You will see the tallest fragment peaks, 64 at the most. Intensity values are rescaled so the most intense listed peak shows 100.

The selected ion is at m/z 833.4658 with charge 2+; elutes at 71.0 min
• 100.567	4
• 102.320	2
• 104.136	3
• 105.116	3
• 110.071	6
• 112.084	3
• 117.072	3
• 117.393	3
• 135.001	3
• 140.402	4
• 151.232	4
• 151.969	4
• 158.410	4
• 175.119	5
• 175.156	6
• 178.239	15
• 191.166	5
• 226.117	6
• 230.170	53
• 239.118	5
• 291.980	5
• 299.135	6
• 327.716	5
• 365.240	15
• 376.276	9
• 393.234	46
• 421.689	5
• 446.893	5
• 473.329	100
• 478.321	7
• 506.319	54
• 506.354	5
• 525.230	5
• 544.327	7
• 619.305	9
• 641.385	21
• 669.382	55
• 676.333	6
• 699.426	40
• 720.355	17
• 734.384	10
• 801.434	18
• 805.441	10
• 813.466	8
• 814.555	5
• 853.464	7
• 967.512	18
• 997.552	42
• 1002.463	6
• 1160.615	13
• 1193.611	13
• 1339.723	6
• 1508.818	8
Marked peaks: whole tag 230.170 | int. PSN 299.135 | a1 365.240 | y1 376.276 | b1 393.234 | y2 473.329 | a2 478.321 | b2 506.319 | int. PSNPE 525.230 | a3 641.385 | b3 669.382 | y4 699.426 | y5 813.466 | b5 853.464 | b6 967.512 | y7 997.552 | y8 1160.615 | b8 1193.611
Putative IDs: {"[+229.1629]-YLYPSNPEPK[+229.1629]": 0.99}
Theoretical neutral mass: 1664.9180 Da; Precursor error: -0.5 ppm; Matched intensity: 71%; Bonds covered: 7 of 9; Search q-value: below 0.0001; Residues whose order the peaks leave open: P4-S5, P7-E8

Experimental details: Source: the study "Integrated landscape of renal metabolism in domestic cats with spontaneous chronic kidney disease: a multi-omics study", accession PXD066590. The material is from Felis catus. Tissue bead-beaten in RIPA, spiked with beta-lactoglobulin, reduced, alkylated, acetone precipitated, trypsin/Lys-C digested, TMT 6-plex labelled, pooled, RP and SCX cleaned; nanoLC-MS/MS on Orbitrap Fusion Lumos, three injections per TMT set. Experimental condition: material: kidney cortex. Protein cleavage by trypsin. Instrument: Orbitrap Fusion Lumos.